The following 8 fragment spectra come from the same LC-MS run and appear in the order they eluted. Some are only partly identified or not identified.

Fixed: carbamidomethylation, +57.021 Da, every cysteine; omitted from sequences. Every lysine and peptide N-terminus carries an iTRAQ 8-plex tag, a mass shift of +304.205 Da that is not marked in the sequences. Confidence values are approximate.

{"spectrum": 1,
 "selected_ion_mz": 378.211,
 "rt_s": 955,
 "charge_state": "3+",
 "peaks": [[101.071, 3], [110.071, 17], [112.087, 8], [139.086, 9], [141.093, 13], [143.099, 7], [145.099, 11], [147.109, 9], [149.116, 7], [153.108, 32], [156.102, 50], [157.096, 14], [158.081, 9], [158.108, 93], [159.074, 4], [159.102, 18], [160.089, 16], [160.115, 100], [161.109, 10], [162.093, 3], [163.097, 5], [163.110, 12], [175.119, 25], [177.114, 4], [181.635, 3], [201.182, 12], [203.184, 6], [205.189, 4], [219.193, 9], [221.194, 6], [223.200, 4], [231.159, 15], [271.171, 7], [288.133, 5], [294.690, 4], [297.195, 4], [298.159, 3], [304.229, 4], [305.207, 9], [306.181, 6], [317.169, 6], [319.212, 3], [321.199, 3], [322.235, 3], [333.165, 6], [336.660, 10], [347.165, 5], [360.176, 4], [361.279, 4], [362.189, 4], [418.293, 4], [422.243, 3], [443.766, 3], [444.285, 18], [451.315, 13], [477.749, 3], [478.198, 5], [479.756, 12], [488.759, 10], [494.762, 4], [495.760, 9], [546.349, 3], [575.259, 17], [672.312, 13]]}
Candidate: RPPMGDR
Estimated probability: 95%
Theoretical neutral mass: 1131.6126 Da
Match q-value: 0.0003
Taxon: Penaeus vannamei
Observed mass: 1131.611 Da
Peak assignments: y(1) at 175.12, y(5) at 575.26, b(1)++ at 231.16, y(6) at 672.31, b(6)++ at 479.76, y(6)++ at 336.66, immonium R-NH3 at 112.09, b(2)-NH3++ at 271.17, y(5)++ at 288.13, y(3) at 347.17, b(5)++ at 422.24

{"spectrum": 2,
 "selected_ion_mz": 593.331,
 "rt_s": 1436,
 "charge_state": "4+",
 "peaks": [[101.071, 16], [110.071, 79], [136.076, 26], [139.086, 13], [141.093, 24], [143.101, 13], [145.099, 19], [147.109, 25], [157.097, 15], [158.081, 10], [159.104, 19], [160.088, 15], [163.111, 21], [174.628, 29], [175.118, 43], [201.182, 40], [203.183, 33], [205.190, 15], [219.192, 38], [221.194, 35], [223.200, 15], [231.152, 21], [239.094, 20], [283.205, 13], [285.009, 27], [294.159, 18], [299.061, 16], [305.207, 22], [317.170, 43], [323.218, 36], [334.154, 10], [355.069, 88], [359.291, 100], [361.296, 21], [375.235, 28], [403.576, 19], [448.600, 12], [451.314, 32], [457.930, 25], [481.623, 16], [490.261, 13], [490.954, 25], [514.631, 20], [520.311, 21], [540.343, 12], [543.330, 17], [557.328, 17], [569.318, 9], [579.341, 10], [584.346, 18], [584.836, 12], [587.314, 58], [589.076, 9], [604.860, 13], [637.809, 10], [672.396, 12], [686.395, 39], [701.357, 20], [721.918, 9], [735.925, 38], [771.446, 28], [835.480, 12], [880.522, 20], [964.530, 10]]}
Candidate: KARDEYVAQNPDSIR
Estimated probability: 99%
Theoretical neutral mass: 2369.2913 Da
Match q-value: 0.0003
Taxon: Penaeus vannamei
Observed mass: 2369.295 Da
Peak assignments: y(5) at 587.31, y(1) at 175.12, b(6)++ at 686.40, b(7)++ at 735.93, b(8)++ at 771.45, y(3) at 375.24, immonium Y at 136.08, b(6)+++ at 457.93, b(7)+++ at 490.95, y(6) at 701.36, b(8)+++ at 514.63, b(5)+++ at 403.58, y(5)++ at 294.16, b(9)+++ at 557.33, immonium Q at 101.07, y(4) at 490.26, b(5)++ at 604.86, b(9)++ at 835.48, b(4)++ at 540.34, y(11)-NH3++ at 637.81, prec-NH3++++ at 589.08

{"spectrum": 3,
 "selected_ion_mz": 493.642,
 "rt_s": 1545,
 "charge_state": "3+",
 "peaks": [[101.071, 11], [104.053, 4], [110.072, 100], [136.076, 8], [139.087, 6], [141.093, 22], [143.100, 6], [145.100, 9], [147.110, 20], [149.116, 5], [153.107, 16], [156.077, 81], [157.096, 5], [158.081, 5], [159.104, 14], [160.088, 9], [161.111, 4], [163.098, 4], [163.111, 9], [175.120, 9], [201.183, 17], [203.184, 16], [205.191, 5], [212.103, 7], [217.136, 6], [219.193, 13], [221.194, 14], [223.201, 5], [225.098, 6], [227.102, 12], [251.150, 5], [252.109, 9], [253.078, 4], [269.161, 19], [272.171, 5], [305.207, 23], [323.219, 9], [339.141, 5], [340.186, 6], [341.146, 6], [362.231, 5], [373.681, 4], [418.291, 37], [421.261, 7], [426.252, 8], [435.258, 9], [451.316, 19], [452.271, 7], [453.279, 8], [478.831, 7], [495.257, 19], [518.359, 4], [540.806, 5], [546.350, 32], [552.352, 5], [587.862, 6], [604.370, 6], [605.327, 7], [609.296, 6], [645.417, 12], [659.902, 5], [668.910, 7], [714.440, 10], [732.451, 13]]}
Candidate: EELVKPR
Estimated probability: 75%
Also possible: something else (confidence 25%)
Observed mass: 1477.904 Da
Peak assignments: y(1) at 175.12, b(5)++ at 604.37, y(2) at 272.17

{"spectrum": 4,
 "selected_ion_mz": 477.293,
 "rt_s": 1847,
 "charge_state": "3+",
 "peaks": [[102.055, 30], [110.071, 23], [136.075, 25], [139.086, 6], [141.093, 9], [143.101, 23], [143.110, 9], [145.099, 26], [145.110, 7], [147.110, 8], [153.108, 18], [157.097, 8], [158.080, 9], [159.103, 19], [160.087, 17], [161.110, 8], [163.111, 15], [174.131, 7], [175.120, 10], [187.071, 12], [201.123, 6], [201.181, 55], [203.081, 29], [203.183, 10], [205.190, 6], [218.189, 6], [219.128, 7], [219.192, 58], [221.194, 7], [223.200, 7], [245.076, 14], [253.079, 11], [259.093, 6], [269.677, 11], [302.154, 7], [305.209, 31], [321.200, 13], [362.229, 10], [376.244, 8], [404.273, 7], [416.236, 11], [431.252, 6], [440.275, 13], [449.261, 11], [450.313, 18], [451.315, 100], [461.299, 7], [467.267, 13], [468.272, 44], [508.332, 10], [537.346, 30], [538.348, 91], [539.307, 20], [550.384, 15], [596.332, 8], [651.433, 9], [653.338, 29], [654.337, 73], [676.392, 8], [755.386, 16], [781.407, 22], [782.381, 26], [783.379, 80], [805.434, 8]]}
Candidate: GSFGQVVK
Estimated probability: 90%
Theoretical neutral mass: 1428.8550 Da
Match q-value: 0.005
Observed mass: 1428.857 Da
Peak assignments: y(1) at 451.32, tag ion at 305.21, b(5) at 781.41, y(2) at 550.38, b(2) at 449.26, b(1) at 362.23, b(3) at 596.33, b(2)-H2O at 431.25

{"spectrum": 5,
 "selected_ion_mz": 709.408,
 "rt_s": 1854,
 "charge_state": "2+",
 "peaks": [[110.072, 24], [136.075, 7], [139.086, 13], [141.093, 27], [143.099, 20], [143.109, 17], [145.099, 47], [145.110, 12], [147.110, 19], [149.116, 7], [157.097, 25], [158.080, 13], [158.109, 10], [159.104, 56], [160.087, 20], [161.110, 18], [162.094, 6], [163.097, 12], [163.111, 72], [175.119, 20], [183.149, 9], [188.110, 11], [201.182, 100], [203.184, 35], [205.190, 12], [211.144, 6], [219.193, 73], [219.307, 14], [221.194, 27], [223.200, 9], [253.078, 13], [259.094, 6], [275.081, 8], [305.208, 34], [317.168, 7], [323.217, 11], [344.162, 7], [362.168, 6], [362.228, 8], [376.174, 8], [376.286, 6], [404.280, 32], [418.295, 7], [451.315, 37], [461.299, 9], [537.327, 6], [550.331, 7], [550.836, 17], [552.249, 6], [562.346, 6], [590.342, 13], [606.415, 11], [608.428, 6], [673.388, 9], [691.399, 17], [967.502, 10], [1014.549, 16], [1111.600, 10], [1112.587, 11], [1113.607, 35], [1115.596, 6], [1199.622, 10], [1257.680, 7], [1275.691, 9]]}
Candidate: VGETFEK
Estimated probability: 90%
Theoretical neutral mass: 1416.8074 Da
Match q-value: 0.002
Taxon: Penaeus vannamei
Observed mass: 1416.801 Da
Peak assignments: y(1) at 451.32, b(1) at 404.28, b(4) at 691.40, y(6) at 1014.55, b(3) at 590.34, b(6) at 967.50, b(2) at 461.30, b(4)-H2O at 673.39, a(1) at 376.29, a(3) at 562.35

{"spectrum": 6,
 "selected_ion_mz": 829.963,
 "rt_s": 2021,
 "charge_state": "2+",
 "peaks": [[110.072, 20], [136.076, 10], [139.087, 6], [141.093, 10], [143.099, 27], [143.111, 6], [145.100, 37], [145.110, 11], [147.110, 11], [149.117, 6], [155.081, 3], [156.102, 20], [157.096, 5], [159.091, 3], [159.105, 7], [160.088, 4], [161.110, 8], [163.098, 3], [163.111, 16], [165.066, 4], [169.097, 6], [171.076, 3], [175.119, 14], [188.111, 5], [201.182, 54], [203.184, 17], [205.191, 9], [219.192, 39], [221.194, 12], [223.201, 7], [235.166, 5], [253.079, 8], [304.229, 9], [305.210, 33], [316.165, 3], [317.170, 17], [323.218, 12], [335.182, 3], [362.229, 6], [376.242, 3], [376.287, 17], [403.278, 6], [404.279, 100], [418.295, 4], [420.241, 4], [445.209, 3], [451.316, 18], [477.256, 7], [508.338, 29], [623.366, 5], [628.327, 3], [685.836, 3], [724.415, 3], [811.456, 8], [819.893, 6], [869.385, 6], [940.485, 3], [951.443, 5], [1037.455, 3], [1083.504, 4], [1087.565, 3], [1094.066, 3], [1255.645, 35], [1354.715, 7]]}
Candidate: VPAFESTDGK
Estimated probability: 99%
Theoretical neutral mass: 1657.9137 Da
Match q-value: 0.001
Taxon: Penaeus vannamei
Observed mass: 1657.911 Da
Peak assignments: b(1) at 404.28, y(9) at 1255.65, tag ion at 305.21, y(2) at 508.34, y(1) at 451.32, a(1) at 376.29, y(5) at 811.46, y(3) at 623.37, y(4) at 724.42, int PAF at 316.17, y(6) at 940.49, y(9)++ at 628.33, y(7) at 1087.57, int PAFE at 445.21

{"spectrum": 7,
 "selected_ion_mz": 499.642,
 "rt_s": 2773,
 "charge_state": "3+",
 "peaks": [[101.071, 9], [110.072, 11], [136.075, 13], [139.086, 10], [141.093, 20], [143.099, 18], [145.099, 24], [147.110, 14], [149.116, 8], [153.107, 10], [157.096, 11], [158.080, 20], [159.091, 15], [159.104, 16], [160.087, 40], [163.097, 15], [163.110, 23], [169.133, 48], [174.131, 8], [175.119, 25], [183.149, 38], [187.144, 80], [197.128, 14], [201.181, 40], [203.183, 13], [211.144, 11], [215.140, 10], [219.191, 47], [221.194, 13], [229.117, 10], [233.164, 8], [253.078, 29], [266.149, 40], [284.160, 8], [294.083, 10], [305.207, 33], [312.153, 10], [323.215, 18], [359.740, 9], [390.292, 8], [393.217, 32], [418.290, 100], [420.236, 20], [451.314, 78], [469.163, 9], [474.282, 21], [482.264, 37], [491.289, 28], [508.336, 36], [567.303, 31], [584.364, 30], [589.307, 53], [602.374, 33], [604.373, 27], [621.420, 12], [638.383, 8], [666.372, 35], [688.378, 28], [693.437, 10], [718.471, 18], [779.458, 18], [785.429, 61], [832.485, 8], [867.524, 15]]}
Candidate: DFVLPIGK
Estimated probability: 90%
Theoretical neutral mass: 1495.9224 Da
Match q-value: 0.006
Taxon: Penaeus vannamei
Observed mass: 1495.904 Da
Peak assignments: y(1) at 451.31, y(2) at 508.34, b(3) at 666.37, b(2) at 567.30, b(1) at 420.24, y(4) at 718.47, b(4) at 779.46, y(3) at 621.42, y(4)++ at 359.74, a(3) at 638.38

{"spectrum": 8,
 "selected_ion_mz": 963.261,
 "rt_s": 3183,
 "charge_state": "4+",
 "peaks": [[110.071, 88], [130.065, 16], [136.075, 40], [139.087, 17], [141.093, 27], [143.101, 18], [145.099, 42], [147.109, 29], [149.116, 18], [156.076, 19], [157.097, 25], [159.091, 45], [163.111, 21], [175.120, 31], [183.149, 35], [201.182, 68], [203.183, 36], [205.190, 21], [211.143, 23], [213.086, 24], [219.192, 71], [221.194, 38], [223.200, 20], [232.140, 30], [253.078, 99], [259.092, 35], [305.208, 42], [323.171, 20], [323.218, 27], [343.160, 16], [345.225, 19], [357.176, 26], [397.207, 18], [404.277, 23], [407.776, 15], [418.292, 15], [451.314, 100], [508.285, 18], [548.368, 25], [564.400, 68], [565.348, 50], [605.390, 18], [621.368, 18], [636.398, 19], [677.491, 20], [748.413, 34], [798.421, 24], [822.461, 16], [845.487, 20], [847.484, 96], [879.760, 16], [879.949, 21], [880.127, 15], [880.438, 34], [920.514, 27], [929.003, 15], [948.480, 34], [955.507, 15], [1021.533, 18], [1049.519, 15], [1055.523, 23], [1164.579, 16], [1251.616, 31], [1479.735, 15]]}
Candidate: FEPIRDYLQEYHVNLGQNDITADHIIK
Estimated probability: 90%
Theoretical neutral mass: 3849.0311 Da
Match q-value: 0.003
Taxon: Penaeus vannamei
Observed mass: 3849.015 Da
Peak assignments: y(1) at 451.31, immonium H at 110.07, y(2) at 564.40, immonium Y at 136.08, b(12)++ at 948.48, b(10)++ at 798.42, b(11)++ at 879.95, y(3) at 677.49, int NDI at 343.16, y(4)++ at 407.78

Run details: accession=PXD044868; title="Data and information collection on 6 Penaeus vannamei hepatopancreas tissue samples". organism=Penaeus vannamei. Recorded for this sample: material: hepatopancreas; treatment: white spot syndrome virus infection; time: 12 h post infection. Peptides were generated by digestion with trypsin. The peptides were measured on Q Exactive HF.